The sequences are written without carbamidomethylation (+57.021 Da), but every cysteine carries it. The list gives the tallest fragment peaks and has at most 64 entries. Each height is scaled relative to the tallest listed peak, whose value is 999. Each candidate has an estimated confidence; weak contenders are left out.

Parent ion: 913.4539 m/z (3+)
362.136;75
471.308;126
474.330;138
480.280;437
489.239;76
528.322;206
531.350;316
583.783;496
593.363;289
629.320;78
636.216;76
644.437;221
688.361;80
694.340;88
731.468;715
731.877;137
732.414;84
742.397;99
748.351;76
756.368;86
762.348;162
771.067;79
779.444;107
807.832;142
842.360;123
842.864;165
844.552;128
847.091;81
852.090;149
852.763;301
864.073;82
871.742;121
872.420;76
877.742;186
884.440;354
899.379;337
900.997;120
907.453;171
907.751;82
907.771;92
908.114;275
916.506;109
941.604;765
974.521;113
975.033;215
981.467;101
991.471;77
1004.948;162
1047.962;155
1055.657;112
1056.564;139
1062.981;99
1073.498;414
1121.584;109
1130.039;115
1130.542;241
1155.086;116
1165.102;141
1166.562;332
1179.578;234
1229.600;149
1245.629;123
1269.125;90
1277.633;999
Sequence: SPPVVLWHGMGDSCCNPLSLGTIIK [confident, 99%]
Modified residues: only the fixed ones
Theoretical neutral mass: 2737.3390 Da
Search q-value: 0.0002
From protein: Pre-mRNA-splicing factor 38 (XAT740_LOCUS34914, A0A815M1U2)
Protein positions: 198-222
Cleavage: one end was not made by the enzyme
Order not fixed by the main ion series: P3-V4, G9-D12, T22-K25
Peak labels: 471.31 [y9(2+)]; 474.33 [y4]; 480.28 [b5]; 528.32 [y10(2+)]; 531.35 [y5]; 593.36 [b6]; 644.44 [y6]; 688.36 [y12(2+)]; 731.47 [y7]; 731.88 [y13(2+)]; 762.35 [b14(2+)]; 779.44 [b7]; 842.36 [b15(2+)]; 842.86 [b15(2+) iso1]; 844.55 [y8]; 852.09 [y23(3+)]; 884.44 [y24(3+)]; 899.38 [b16(2+)]; 907.45 [prec-H2O(3+)]; 907.77 [prec-NH3(3+)]; 908.11 [prec-NH3(3+) iso1]; 916.51 [b8]; 941.60 [y9]; 1047.96 [b19(2+)]; 1055.66 [y10]; 1073.50 [y19(2+)]; 1130.04 [y20(2+)]; 1130.54 [y20(2+) iso1]; 1179.58 [y21(2+)]; 1269.13 [y23-NH3(2+)]; 1277.63 [y23(2+)]

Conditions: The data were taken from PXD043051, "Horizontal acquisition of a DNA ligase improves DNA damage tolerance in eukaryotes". Derived from Adineta vaga. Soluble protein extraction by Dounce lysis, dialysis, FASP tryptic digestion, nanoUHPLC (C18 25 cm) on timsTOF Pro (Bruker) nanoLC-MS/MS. Sample details: material: whole animal soluble protein extract. The protein sample was treated with trypsin for digestion. MS instrument: timsTOF Pro.